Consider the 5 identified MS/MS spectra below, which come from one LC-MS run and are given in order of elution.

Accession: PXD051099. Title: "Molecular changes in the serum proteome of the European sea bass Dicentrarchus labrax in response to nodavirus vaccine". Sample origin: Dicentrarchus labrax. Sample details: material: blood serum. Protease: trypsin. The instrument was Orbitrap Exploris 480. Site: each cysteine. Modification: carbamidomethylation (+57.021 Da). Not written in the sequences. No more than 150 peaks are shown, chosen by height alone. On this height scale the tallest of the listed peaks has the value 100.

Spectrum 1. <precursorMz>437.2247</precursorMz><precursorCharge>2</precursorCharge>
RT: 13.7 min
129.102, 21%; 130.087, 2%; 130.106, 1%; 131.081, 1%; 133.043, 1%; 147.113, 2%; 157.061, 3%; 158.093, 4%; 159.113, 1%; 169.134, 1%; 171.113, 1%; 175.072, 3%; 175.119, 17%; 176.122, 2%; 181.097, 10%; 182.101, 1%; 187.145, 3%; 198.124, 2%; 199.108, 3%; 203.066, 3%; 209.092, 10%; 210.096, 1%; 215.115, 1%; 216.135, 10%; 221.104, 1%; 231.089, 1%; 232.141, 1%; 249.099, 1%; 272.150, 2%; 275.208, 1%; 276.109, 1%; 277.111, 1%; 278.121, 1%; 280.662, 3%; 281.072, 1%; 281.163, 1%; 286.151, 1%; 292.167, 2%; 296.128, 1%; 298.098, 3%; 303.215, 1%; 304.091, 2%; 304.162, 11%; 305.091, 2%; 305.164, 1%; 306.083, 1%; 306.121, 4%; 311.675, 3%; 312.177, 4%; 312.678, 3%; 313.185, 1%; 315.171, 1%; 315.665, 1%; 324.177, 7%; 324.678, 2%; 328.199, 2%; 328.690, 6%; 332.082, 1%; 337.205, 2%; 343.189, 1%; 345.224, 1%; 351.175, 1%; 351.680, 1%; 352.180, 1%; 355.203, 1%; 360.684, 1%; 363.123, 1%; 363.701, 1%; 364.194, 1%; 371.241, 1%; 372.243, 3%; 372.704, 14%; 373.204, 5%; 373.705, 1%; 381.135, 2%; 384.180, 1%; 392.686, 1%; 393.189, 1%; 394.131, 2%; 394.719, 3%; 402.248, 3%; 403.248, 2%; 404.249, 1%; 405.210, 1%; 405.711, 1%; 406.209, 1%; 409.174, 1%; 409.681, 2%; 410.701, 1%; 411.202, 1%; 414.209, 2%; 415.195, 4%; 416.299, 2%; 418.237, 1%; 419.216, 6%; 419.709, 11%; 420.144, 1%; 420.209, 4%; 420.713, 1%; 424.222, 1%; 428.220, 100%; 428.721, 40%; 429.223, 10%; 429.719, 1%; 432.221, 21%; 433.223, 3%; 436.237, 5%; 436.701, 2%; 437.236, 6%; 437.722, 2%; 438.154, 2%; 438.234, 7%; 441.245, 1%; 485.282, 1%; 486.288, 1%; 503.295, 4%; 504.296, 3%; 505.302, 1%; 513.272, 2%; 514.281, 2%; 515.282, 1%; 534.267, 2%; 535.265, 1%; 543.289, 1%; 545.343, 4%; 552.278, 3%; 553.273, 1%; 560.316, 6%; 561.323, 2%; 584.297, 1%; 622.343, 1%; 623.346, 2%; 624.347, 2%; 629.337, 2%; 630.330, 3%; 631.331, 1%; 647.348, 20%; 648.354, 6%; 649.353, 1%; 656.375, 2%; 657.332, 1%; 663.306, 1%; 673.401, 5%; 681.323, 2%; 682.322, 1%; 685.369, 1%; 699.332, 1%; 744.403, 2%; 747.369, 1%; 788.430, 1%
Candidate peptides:
1. EPSKQER (almost certain)
Modifications: none
Bond coverage: 6 of 6
From protein: Plasminogen (plg, A0A8C4EPU0)
Position in protein: 656-662
Marked peaks:
175.119 y1
304.162 y2
432.221 y3
560.316 y4
280.662 y4++
647.348 y5
324.177 y5++
744.403 y6
372.704 y6++
699.332 b6
158.093 y1-NH3
286.151 y2-H2O
414.209 y3-H2O
415.195 y3-NH3
543.289 y4-NH3
272.150 y4-NH3++
629.337 y5-H2O
315.171 y5-H2O++
315.665 y5-NH3++
363.701 y6-H2O++
364.194 y6-NH3++
209.092 b2-H2O
296.128 b3-H2O
424.222 b4-H2O
552.278 b5-H2O
681.323 b6-H2O
199.108 a2
428.220 p-H2O++
198.124 int. SK-H2O
216.135 int. SK
313.185 int. PSK
441.245 int. PSKQ
176.122 y1 isotope
210.096 b2-H2O isotope
281.163 y4++ isotope
305.164 y2 isotope
324.678 y5++ isotope
373.204 y6++ isotope
373.705 y6++ 2nd isotope
428.721 p-H2O++ isotope
429.223 p-H2O++ 2nd isotope
433.223 y3 isotope
561.323 y4 isotope
648.354 y5 isotope
649.353 y5 2nd isotope
682.322 b6-H2O isotope

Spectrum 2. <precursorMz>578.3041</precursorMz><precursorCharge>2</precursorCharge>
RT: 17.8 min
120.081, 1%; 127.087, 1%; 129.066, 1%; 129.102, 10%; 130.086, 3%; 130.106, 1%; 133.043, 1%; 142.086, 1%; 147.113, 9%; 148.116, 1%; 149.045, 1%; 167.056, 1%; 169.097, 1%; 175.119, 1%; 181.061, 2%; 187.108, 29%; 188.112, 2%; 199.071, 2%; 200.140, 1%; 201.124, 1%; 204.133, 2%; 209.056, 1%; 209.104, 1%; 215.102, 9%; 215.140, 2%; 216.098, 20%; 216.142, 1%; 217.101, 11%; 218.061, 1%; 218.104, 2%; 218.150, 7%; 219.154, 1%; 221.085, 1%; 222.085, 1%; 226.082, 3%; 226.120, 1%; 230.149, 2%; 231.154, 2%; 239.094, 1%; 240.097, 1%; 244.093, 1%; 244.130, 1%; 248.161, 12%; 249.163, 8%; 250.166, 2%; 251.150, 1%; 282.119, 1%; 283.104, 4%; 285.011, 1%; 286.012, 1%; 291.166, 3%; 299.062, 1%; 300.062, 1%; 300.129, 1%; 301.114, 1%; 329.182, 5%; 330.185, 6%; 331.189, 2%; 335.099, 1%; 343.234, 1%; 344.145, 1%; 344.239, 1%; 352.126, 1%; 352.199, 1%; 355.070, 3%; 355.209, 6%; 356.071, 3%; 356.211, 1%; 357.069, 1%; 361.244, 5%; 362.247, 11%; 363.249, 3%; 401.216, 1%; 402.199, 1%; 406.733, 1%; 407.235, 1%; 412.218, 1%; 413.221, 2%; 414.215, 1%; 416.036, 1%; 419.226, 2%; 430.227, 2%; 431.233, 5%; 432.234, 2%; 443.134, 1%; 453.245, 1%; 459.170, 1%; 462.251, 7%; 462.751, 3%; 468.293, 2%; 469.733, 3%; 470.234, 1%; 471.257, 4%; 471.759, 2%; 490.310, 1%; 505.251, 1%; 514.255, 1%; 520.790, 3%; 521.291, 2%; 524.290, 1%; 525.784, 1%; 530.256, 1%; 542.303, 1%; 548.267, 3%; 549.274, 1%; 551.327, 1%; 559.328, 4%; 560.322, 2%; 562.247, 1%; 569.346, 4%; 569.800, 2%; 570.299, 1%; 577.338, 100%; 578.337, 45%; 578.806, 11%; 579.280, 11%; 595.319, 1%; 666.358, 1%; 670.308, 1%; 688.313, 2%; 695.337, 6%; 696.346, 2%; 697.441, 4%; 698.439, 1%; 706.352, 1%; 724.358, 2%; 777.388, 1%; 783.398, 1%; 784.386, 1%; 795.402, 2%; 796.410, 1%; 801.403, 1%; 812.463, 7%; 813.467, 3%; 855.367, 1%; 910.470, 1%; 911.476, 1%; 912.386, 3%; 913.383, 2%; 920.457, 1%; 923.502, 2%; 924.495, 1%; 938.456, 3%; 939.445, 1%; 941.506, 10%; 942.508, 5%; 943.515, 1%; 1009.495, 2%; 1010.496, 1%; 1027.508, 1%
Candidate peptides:
1. DVEDKTIHAK (almost certain)
Modifications: none
Bond coverage: 9 of 9
From protein: B30.2/SPRY domain-containing protein (si:ch211-14a17.10, A0A8P4GA14)
Position in protein: 1388-1397
Marked peaks:
147.113 y1
218.150 y2
355.209 y3
468.293 y4
569.346 y5
697.441 y6
812.463 y7
406.733 y7++
941.506 y8
471.257 y8++
520.790 y9++
215.102 b2
344.145 b3
459.170 b4
688.313 b6
801.403 b7
938.456 b8
469.733 b8++
1009.495 b9
505.251 b9++
129.102 y1-H2O
130.086 y1-NH3
200.140 y2-H2O
201.124 y2-NH3
551.327 y5-H2O
923.502 y8-H2O
462.251 y8-H2O++
670.308 b6-H2O
187.108 a2
209.104 int. HA
215.140 int. TI
230.149 int. KT
244.130 int. DK
251.150 int. IH
343.234 int. KTI
352.199 int. TIH
130.106 y1-H2O isotope
148.116 y1 isotope
188.112 a2 isotope
219.154 y2 isotope
356.211 y3 isotope
407.235 y7++ isotope
462.751 y8-H2O++ isotope
470.234 b8++ isotope
471.759 y8++ isotope
521.291 y9++ isotope
698.439 y6 isotope
813.467 y7 isotope
942.508 y8 isotope
943.515 y8 2nd isotope
1010.496 b9 isotope

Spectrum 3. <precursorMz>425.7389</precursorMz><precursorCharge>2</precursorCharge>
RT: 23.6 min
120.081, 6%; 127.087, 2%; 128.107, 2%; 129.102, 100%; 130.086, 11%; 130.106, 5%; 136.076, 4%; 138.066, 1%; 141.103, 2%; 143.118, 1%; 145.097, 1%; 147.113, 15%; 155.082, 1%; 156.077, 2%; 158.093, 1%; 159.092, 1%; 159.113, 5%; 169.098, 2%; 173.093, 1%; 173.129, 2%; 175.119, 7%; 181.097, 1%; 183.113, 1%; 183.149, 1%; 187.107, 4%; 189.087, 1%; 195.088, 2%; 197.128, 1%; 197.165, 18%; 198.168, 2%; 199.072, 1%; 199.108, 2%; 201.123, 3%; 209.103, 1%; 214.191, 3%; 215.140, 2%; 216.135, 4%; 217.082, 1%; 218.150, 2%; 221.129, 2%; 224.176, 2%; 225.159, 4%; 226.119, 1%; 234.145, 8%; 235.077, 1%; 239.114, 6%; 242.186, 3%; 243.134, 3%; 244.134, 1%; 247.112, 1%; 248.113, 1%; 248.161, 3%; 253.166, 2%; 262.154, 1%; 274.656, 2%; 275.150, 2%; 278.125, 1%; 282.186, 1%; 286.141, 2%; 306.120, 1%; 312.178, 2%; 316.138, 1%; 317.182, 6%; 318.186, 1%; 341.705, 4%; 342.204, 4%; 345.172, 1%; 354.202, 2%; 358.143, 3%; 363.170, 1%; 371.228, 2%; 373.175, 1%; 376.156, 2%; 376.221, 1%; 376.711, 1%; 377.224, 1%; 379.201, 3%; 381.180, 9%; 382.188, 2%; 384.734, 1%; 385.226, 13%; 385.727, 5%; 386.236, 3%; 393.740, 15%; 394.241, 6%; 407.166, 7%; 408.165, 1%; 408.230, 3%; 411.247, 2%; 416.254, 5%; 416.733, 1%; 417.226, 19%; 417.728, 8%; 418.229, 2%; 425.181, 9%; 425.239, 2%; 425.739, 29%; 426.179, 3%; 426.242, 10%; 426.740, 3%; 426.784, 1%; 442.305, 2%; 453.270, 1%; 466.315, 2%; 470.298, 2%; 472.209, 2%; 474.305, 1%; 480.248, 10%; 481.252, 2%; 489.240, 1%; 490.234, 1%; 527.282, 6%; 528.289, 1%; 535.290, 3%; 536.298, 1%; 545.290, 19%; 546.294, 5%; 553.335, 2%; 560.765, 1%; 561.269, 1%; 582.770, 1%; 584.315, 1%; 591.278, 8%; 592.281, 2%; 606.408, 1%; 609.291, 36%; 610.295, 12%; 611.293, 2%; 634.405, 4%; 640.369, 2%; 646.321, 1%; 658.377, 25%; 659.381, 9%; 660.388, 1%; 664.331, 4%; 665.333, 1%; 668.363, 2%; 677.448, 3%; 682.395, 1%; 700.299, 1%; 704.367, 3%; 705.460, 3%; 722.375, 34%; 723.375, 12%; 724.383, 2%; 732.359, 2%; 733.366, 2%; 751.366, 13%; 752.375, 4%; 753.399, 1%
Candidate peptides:
1. KIEVM(+15.99)SK (almost certain)
Modifications: oxidation on M5
Bond coverage: 6 of 6
From protein: NTR domain-containing protein (A0A8C4F0G1)
Position in protein: 185-191
Marked peaks:
147.113 y1
234.145 y2
381.180 y3
480.248 y4
609.291 y5
722.375 y6
242.186 b2
371.228 b3
470.298 b4
704.367 b6
129.102 y1-H2O
130.086 y1-NH3
216.135 y2-H2O
317.182 y3-CH4SO
363.170 y3-H2O
416.254 y4-CH4SO
545.290 y5-CH4SO
591.278 y5-H2O
658.377 y6-CH4SO
224.176 b2-H2O
225.159 b2-NH3
354.202 b3-NH3
453.270 b4-NH3
553.335 b5-CH4SO
640.369 b6-CH4SO
214.191 a2
442.305 a4
393.740 p-CH4SO++
416.733 p-H2O++
417.226 p-NH3++
425.739 p++
342.204 int. IEV
358.143 int. EVM(+15.99)-H2O
376.156 int. EVM(+15.99)
489.240 int. IEVM(+15.99)
130.106 y1-H2O isotope
318.186 y3-CH4SO isotope
394.241 p-CH4SO++ isotope
417.728 p-NH3++ isotope
418.229 p-NH3++ 2nd isotope
426.242 p++ isotope
426.740 p++ 2nd isotope
481.252 y4 isotope
546.294 y5-CH4SO isotope
592.281 y5-H2O isotope
610.295 y5 isotope
611.293 y5 2nd isotope
659.381 y6-CH4SO isotope
660.388 y6-CH4SO 2nd isotope
723.375 y6 isotope
724.383 y6 2nd isotope

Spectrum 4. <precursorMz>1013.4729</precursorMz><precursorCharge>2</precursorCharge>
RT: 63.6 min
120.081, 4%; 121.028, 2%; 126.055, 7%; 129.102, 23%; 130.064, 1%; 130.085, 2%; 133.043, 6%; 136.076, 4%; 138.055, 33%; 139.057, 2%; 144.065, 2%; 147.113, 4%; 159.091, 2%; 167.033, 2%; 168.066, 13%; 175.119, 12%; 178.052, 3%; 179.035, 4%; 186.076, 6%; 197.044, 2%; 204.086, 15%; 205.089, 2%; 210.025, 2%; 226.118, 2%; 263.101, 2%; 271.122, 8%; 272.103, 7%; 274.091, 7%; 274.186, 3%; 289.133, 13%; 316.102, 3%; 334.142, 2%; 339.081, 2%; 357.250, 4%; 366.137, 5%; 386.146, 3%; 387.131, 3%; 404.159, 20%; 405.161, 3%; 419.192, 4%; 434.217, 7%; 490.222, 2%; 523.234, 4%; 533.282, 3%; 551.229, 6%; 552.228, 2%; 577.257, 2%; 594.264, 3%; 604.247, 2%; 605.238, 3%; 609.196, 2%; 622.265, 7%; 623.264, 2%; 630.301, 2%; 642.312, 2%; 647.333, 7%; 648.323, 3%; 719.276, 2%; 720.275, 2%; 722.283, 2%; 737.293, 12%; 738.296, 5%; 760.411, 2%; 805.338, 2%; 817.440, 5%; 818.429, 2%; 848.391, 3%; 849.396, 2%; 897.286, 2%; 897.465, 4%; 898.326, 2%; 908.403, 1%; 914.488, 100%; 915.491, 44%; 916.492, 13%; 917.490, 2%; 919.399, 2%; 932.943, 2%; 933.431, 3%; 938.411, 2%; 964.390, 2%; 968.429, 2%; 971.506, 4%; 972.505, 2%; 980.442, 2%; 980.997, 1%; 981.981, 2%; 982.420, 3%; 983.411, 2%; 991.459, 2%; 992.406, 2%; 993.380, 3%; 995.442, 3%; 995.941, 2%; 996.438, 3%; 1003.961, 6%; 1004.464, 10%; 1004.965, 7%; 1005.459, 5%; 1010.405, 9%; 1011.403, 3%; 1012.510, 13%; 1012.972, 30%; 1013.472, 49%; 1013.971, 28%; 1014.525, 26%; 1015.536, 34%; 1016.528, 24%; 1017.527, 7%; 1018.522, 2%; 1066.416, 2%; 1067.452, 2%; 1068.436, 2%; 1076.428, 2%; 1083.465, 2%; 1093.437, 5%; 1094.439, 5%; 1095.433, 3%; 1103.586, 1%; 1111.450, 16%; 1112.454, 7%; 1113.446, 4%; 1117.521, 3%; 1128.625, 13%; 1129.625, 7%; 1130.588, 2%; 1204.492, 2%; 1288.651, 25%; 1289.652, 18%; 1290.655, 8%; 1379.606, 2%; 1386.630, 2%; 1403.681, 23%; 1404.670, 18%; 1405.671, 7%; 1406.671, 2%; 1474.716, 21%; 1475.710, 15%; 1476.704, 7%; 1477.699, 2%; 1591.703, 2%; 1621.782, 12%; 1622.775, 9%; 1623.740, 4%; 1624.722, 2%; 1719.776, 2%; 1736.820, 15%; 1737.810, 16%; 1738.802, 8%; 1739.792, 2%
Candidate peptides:
1. CKDFADCLTPGLNVCVR with an M+1 precursor (almost certain)
Modifications: only the fixed ones
Bond coverage: 16 of 16
From protein: Complement component C7 (c7a, A0A8C4FDD5)
Position in protein: 835-851
Marked peaks:
175.119 y1
274.186 y2
434.217 y3
533.282 y4
647.333 y5
760.411 y6
817.440 y7
914.488 y8
1015.536 y9
1128.625 y10
1288.651 y11
1403.681 y12
1474.716 y13
1621.782 y14
1736.820 y15
932.943 y16++
289.133 b2
404.159 b3
551.229 b4
622.265 b5
737.293 b6
1010.405 b8
1111.450 b9
1591.703 b14
630.301 y5-NH3
897.465 y8-NH3
1719.776 y15-NH3
271.122 b2-H2O
272.103 b2-NH3
386.146 b3-H2O
387.131 b3-NH3
604.247 b5-H2O
605.238 b5-NH3
719.276 b6-H2O
720.275 b6-NH3
992.406 b8-H2O
993.380 b8-NH3
1093.437 b9-H2O
1094.439 b9-NH3
133.043 a1
523.234 a4
1083.465 a9
1003.961 p-H2O++
1004.464 p-NH3++
1012.972 p++
263.101 int. DF
334.142 int. DFA
120.081 Imm-F
405.161 b3 isotope
552.228 b4 isotope
623.264 b5 isotope
738.296 b6 isotope
915.491 y8 isotope
916.492 y8 2nd isotope
917.490 y8 3rd isotope
1004.965 p-NH3++ isotope
1005.459 p-NH3++ 2nd isotope
1011.403 b8 isotope
1013.472 p++ isotope
1013.971 p++ 2nd isotope
1095.433 b9-NH3 isotope
1112.454 b9 isotope
1129.625 y10 isotope
1289.652 y11 isotope
1290.655 y11 2nd isotope
1475.710 y13 isotope
1476.704 y13 2nd isotope
1477.699 y13 3rd isotope
1622.775 y14 isotope
1737.810 y15 isotope
1738.802 y15 2nd isotope
1739.792 y15 3rd isotope

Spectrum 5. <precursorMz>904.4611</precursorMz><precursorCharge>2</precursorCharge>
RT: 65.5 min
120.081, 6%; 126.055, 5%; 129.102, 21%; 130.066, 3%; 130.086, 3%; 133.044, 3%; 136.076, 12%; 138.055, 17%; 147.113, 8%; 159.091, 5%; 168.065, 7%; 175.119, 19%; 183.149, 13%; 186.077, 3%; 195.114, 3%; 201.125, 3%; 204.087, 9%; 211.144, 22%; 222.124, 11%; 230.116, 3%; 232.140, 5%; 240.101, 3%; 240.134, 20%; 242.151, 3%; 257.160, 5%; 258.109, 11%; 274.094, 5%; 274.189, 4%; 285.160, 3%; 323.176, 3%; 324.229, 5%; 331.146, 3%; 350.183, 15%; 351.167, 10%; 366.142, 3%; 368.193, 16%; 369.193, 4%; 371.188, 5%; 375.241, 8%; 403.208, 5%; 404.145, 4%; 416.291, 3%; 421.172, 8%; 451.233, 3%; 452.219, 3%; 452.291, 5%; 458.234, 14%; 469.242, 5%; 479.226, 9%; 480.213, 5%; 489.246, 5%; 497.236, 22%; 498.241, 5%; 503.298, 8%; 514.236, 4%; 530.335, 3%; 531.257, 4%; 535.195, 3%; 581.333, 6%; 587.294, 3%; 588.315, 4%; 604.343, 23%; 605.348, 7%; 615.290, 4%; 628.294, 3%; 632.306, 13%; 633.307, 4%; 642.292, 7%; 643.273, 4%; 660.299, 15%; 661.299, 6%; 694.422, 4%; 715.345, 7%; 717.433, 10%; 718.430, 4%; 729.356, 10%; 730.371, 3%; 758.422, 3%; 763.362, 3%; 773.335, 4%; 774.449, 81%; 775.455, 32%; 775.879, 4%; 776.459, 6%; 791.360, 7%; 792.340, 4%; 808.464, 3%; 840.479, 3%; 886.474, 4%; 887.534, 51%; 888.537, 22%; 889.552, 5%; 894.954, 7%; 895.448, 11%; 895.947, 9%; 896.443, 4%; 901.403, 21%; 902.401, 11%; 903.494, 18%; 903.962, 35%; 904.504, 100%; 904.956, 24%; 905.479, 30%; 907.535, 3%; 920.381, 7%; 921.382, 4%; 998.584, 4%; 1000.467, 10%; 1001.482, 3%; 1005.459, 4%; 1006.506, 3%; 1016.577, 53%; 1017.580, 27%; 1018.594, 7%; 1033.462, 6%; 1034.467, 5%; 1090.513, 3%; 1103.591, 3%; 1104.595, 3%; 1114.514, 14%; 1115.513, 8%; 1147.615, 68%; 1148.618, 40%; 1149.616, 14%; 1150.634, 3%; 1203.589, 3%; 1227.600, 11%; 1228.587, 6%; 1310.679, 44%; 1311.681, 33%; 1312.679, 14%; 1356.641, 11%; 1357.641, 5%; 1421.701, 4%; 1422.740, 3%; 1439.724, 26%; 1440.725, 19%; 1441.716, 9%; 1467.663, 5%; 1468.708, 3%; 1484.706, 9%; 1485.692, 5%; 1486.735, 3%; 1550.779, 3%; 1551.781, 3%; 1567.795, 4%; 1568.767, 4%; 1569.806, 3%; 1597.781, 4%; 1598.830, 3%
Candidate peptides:
1. PLIQELNVGDAAEPEGR (almost certain)
Modifications: none
Bond coverage: 11 of 16
Marked peaks:
175.119 y1
232.140 y2
458.234 y4
729.356 y7
901.403 y9
1000.467 y10
1114.514 y11
1227.600 y12
1356.641 y13
1484.706 y14
1597.781 y15
211.144 b2
324.229 b3
452.291 b4
581.333 b5
694.422 b6
808.464 b7
907.535 b8
1467.663 y14-NH3
183.149 a2
895.448 p-H2O++
258.109 int. DAA
895.947 p-H2O++ isotope
896.443 p-H2O++ 2nd isotope
902.401 y9 isotope
1115.513 y11 isotope
1357.641 y13 isotope